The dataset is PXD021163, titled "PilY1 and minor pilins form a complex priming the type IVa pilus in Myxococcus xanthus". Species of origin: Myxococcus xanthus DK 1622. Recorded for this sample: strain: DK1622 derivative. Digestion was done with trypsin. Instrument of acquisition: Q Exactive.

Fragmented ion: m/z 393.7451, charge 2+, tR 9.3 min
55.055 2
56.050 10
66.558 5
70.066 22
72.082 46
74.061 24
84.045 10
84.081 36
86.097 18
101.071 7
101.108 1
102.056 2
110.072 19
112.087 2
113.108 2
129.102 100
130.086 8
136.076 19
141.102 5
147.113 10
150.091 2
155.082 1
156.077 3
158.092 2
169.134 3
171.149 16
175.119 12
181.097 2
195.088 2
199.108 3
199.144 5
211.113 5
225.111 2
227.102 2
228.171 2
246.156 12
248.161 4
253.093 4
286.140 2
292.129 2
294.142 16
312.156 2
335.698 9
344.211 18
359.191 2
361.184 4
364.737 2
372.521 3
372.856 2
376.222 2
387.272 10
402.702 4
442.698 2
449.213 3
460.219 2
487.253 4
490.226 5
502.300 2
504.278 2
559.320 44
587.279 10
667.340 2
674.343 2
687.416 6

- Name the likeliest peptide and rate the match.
  VKGDLVR
Estimated confidence: firm, 98%
Other candidates: none close

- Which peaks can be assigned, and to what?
  72.08 = Imm-V | 84.08 = Imm-K-NH3 | 86.10 = Imm-L/I | 101.11 = Imm-K | 112.09 = Imm-R-NH3 | 158.09 = y1-NH3 | 175.12 = y1 | 228.17 = b2 | 286.14 = GDL internal | 335.70 = y6-NH3++ | 344.21 = y6++ | 387.27 = y3 | 502.30 = y4 | 559.32 = y5 | 687.42 = y6

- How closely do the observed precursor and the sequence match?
  Theoretical m/z 393.7452; mass error -0.4 ppm.

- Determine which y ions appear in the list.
  y1, y3, y4, y5 and y6.

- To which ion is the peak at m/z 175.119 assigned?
  m/z: 175.119 | Ion: y1 | Description: the last residue (R), charge 1+